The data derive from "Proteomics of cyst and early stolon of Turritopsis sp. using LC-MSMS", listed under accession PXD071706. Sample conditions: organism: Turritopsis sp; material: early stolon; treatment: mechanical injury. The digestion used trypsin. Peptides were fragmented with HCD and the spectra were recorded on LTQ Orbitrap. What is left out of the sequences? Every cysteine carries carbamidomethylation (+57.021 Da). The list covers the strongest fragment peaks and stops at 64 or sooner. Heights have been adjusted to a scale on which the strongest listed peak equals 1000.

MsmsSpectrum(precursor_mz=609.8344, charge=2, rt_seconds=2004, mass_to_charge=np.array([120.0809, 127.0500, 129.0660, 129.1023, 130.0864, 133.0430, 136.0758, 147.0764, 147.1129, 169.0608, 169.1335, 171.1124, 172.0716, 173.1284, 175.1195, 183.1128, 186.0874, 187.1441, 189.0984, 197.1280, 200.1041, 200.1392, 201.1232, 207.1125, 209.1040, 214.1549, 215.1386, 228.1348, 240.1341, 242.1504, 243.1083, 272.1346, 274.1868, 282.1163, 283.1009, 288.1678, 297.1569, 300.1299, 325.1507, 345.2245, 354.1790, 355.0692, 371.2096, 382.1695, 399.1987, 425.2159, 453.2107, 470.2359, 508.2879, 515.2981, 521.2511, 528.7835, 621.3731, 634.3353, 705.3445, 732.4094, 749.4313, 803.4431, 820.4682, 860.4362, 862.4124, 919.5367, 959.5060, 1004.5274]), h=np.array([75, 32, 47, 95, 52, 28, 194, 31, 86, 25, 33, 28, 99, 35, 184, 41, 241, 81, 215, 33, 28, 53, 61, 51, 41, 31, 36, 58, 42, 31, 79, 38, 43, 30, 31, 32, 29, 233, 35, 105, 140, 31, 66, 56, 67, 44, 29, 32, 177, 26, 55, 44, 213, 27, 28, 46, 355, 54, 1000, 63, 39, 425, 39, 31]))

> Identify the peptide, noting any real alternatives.
* GGGQVAQLYAVR (prob. 0.99)

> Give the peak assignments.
[(175.1195, "y_1"), (274.1868, "y_2"), (345.2245, "y_3"), (508.2879, "y_4"), (621.3731, "y_5"), (749.4313, "y_6"), (820.4682, "y_7"), (919.5367, "y_8"), (172.0716, "b_3"), (300.1299, "b_4"), (399.1987, "b_5"), (470.2359, "b_6"), (732.4094, "y_6-NH3"), (803.4431, "y_7-NH3"), (282.1163, "b_4-H2O"), (283.1009, "b_4-NH3"), (382.1695, "b_5-NH3"), (453.2107, "b_6-NH3"), (272.1346, "a_4"), (171.1124, "int VA"), (186.0874, "int GQ"), (200.1041, "int AQ"), (200.1392, "int QV-CO"), (214.1549, "int QL-CO"), (228.1348, "int QV"), (242.1504, "int QL"), (243.1083, "int GGQ"), (136.0758, "imm. Y")]